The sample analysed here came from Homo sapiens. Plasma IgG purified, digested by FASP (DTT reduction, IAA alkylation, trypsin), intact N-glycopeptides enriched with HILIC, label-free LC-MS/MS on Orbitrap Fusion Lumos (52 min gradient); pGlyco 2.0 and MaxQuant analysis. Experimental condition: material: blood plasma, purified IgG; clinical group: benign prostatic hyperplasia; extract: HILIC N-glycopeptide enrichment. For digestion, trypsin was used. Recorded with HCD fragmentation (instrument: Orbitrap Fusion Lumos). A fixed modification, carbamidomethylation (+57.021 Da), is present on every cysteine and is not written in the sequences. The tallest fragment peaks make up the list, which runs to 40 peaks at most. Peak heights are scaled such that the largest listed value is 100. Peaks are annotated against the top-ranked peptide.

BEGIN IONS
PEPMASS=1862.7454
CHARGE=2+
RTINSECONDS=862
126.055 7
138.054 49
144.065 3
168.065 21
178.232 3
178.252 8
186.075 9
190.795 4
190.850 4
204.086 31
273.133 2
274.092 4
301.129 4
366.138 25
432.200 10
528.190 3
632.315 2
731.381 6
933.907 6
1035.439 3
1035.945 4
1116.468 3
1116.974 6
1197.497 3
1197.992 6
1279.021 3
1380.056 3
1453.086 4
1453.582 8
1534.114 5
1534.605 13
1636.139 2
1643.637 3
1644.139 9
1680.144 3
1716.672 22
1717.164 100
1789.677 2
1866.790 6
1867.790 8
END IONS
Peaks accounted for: y3 432.200 | y5 632.315 | y6 731.381 | b2 301.129 | b10-NH3 1116.468 | a2 273.133 | oxonium HexNAc fragment 138.054 | oxonium HexNAc fragment 144.065 | oxonium HexNAc-2H2O 168.065 | oxonium HexNAc-H2O 186.075 | oxonium HexNAc 204.086 | oxonium HexHexNAc 366.138 | oxonium Hex2HexNAc 528.190 | Y1^2 933.907 | Y2^2 1035.439 | Y4^2 1197.497 | Y2^2 isotope 1035.945 | Y4^2 isotope 1197.992
Peptide: HYTNSSQDVTVPCR, glycosylated (about 2061 Da of glycan, composition uncertain) [good]
Measured neutral mass: 3723.476 Da